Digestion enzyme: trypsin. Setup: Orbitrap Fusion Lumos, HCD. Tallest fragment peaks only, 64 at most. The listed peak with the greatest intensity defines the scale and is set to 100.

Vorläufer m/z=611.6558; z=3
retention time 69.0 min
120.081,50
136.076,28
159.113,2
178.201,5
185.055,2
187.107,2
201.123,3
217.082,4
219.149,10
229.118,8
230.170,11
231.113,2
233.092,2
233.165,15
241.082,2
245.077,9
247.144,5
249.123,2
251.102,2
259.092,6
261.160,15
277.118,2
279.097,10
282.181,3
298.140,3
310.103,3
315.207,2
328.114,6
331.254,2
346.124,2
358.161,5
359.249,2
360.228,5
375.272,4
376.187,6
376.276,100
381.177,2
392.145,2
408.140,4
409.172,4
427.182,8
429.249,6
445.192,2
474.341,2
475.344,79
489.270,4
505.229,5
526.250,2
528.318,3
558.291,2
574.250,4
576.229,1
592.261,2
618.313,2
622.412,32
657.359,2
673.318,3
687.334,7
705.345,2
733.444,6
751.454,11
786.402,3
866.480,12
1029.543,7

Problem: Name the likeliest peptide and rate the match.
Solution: IFVEESVYDEFVK(+229.16)
Chance of being right: 0.99
Lower-ranked matches: n/a

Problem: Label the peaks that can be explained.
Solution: 376.276: y1 | 475.344: y2 | 120.081: F immonium | 622.412: y3 | 136.076: Y immonium | 233.165: a2 | 261.160: b2 | 866.480: y5 | 230.170: tag ion | 751.454: y4 | 279.097: YD internal | 219.149: FV-CO internal | 245.077: DE internal | 229.118: VE internal | 1029.543: y6 | 687.334: b6-H2O | 376.187: FVE internal | 328.114: EES-H2O internal | 733.444: y4-H2O | 259.092: EE internal | 358.161: VEE internal | 505.229: FVEE internal | 247.144: FV internal | 360.228: b3 | 408.140: YDE internal | 217.082: ES internal | 489.270: b4 | 786.402: b7-H2O | 201.123: VE-CO internal | 251.102: YD-CO internal | 705.345: b6 | 241.082: EE-H2O internal | 249.123: EF-CO internal | 445.192: VEES internal | 359.249: y1-NH3 | 346.124: EES internal | 159.113: SV-CO internal | 187.107: SV internal | 618.313: b5 | 392.145: DEF internal | 277.118: EF internal

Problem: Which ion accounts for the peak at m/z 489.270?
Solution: m/z 489.270 = b4; the first 4 residues (IFVE), charge 1+.

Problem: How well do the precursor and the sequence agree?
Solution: That is an error of +0.5 ppm, since the calculated m/z is 611.6555.

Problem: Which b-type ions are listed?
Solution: b2, b3, b4, b5 and b6.

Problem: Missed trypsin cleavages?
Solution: No, none.